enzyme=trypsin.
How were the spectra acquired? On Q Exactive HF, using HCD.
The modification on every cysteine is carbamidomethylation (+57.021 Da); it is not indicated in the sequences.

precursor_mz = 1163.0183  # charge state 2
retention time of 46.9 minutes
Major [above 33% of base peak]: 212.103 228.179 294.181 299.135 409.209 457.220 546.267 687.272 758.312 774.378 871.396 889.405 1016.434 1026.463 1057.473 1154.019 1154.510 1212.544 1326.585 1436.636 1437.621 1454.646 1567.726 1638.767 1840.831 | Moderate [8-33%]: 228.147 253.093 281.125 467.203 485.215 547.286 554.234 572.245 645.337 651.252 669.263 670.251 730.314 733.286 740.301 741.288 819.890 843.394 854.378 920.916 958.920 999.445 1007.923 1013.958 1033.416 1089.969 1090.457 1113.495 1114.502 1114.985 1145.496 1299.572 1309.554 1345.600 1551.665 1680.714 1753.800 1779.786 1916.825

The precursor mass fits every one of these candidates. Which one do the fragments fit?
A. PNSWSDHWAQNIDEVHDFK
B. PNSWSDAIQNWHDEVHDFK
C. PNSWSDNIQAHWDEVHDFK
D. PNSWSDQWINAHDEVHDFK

PNSWSDAIQNWHDEVHDFK, labeled B.

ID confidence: firm
Annotation: [(1154.510, "precursor-17^2"), (546.267, "y4"), (299.135, "b3"), (1454.646, "y11"), (1026.463, "y8"), (1326.585, "y10"), (1016.434, "b17^2"), (1437.621, "y11-17"), (212.103, "b2"), (1638.767, "y13"), (687.272, "b6"), (889.405, "y7"), (1840.831, "y15"), (294.181, "y2"), (409.209, "y3"), (1567.726, "y12"), (1212.544, "y9"), (1154.019, "precursor-18^2"), (774.378, "y6"), (1436.636, "b12"), (758.312, "b7"), (871.396, "b8"), (1057.473, "y17^2"), (457.220, "a4"), (1753.800, "y14"), (1779.786, "b15"), (645.337, "y5"), (740.301, "b7-18"), (485.215, "b4"), (1089.969, "b18^2"), (1551.665, "b13"), (253.093, "int. HD"), (1680.714, "b14"), (1007.923, "b17-17^2"), (1114.502, "y18^2"), (999.445, "b9"), (467.203, "b4-18"), (669.263, "b6-18"), (554.234, "b5-18"), (730.314, "a7"), (741.288, "b7-17"), (920.916, "y15^2"), (281.125, "b3-18"), (572.245, "b5"), (1309.554, "y10-17"), (819.890, "y13^2"), (1916.825, "b16"), (670.251, "b6-17"), (958.920, "b16^2"), (1013.958, "y16^2"), (1113.495, "b10"), (1299.572, "b11")]